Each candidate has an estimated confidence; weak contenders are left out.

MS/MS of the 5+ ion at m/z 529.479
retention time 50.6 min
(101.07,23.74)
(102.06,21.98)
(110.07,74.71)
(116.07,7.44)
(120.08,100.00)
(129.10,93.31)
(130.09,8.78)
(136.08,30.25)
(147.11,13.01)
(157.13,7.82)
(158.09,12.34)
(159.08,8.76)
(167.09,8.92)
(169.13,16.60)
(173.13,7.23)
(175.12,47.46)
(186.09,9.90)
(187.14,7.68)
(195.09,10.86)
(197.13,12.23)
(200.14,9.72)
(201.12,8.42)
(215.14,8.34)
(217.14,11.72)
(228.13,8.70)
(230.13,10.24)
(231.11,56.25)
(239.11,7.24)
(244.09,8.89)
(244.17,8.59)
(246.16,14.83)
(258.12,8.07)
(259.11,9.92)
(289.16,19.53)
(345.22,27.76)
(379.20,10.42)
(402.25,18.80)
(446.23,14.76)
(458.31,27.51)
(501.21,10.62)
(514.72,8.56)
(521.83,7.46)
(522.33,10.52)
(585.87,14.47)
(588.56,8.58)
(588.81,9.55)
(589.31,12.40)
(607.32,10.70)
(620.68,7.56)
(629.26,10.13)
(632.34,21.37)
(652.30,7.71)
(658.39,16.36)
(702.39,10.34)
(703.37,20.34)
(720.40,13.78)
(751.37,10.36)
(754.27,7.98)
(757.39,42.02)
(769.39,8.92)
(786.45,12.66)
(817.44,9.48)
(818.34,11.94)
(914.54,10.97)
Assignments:
m/z 175.12: y1 +R
m/z 246.16: y2 +A
m/z 345.22: y3 +V
m/z 458.31: y4 +L
m/z 658.39: y6 +EA
m/z 786.45: y7 +Q
m/z 914.54: y8 +K
m/z 521.83: y9 2+ +K
m/z 585.87: y10 2+ +K
m/z 620.68: y16 3+
m/z 158.09: y1-NH3
m/z 258.12: b2-H2O
m/z 259.11: b2-NH3
m/z 501.21: b4-H2O
m/z 514.72: b9-H2O 2+
m/z 101.07: a1
m/z 244.09: internal DAG
m/z 102.06: E immonium
m/z 110.07: H immonium
m/z 120.08: F immonium
ID: QFQDAGHFDAENIKKKQEALVAR
Posterior probability: 0.90
Molecular formula: C116H183N35O36 | Theoretical neutral mass: 2642.3565 Da | Matched intensity: 41% | Organism: Homo sapiens | Neutral mass: 2642.359 Da | Stretches of unproven order: Q1-H7, F8-I13, E18-A19

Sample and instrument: Sample source (organism): Homo sapiens. Sample details: material: peripheral blood mononuclear cells; treatment: inflammatory stimulation; extract: nuclear proteins; method: Q Exactive LC-MS/MS. Protease: trypsin. Fragment ions were generated by HCD.